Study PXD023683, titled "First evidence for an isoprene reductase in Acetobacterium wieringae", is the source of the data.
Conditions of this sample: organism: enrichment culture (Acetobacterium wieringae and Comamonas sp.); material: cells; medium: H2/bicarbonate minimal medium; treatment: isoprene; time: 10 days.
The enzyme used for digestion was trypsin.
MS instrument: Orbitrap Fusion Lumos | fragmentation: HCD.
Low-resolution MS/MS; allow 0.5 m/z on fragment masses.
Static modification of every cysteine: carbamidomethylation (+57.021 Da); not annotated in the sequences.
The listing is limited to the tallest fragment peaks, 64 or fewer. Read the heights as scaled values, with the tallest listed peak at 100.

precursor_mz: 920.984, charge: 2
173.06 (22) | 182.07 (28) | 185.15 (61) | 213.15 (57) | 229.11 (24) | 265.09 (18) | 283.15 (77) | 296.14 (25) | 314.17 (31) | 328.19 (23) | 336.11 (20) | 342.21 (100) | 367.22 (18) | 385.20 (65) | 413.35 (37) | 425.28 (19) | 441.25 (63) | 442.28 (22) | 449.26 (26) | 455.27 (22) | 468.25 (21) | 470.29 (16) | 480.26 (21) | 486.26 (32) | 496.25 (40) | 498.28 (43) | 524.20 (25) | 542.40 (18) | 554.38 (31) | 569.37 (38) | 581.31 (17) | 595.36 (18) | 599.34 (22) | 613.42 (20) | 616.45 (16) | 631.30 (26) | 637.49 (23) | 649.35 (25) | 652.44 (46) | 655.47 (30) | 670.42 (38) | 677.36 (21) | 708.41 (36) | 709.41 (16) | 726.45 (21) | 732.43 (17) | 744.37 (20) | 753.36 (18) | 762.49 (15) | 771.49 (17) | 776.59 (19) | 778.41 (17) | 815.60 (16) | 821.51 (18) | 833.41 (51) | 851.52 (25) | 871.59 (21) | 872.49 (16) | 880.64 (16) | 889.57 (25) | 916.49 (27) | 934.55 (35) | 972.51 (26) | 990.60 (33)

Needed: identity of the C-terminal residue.
Y, tyrosine.

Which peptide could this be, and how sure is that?
#1 LVEVLTAYTPSEALATY | very strong, 99%

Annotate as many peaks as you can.
182.07 = y1 | 283.15 = y2 | 851.52 = y8 | 213.15 = b2 | 342.21 = b3 | 441.25 = b4 | 554.38 = b5 | 655.47 = b6 | 726.45 = b7 | 889.57 = b8 | 990.60 = b9 | 265.09 = y2-H2O | 449.26 = y4-H2O | 649.35 = y6-H2O | 637.49 = b6-H2O | 708.41 = b7-H2O | 871.59 = b8-H2O | 972.51 = b9-H2O | 185.15 = a2 | 314.17 = a3 | 442.28 = b4 M+1 | 709.41 = b7-H2O M+1

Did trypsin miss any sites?
Missed sites: 0.

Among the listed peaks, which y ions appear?
y1, y2 and y8.

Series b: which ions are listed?
b2, b3, b4, b5, b6, b7, b8 and b9.

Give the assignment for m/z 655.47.
m/z 655.47 corresponds to b6, i.e. the first 6 residues (LVEVLT), charge 1+.